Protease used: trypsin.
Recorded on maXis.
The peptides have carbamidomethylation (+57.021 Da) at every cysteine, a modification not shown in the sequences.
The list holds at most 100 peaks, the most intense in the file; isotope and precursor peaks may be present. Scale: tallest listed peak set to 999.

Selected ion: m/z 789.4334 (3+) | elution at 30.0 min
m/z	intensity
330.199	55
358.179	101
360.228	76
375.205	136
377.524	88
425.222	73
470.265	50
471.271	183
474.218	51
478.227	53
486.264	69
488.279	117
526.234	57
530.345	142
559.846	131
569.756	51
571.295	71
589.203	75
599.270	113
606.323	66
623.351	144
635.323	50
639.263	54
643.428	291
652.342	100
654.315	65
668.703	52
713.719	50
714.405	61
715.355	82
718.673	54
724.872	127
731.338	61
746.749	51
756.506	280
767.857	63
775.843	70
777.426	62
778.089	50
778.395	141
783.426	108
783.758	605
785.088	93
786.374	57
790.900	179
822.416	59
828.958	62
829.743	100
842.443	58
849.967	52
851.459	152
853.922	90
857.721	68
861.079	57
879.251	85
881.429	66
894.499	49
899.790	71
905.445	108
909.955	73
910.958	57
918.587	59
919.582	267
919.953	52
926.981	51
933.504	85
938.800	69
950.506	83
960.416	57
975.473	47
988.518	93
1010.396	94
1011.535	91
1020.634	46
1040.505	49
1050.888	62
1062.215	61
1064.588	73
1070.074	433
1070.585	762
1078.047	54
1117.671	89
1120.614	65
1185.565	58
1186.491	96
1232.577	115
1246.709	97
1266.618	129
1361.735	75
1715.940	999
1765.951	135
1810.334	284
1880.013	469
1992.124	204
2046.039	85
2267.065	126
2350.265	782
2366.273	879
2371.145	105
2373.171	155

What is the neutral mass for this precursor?
M = (m/z − 1.00728) × 3 = 2365.278 Da.

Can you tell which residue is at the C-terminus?
Residue: arginine (R).

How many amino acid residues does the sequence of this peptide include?
19 residues.

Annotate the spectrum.
358.179 = b3-NH3, 360.228 = int(VFL), 375.205 = b3, 488.279 = b4, 530.345 = y4, 599.270 = int(PEKDE), 643.428 = y5, 713.719 = y17 3+, 715.355 = b12-H2O 2+, 746.749 = y18 3+, 756.506 = y6, 783.426 = precursor-H2O 3+, 783.758 = precursor-NH3 3+, 849.967 = y14-NH3 2+, 853.922 = b14-NH3 2+, 909.955 = b15-H2O 2+, 919.582 = y7, 988.518 = b8-NH3, 1020.634 = y8, 1070.074 = y17 2+, 1070.585 = y17 2+ iso1, 1117.671 = y9, 1232.577 = b10-NH3, 1246.709 = y10, 1361.735 = y11, 1715.940 = y14, 2046.039 = b17-H2O, 2366.273 = precursor

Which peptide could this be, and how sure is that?
QVFLYPEKDEPTYILNIKR
Reliability: firm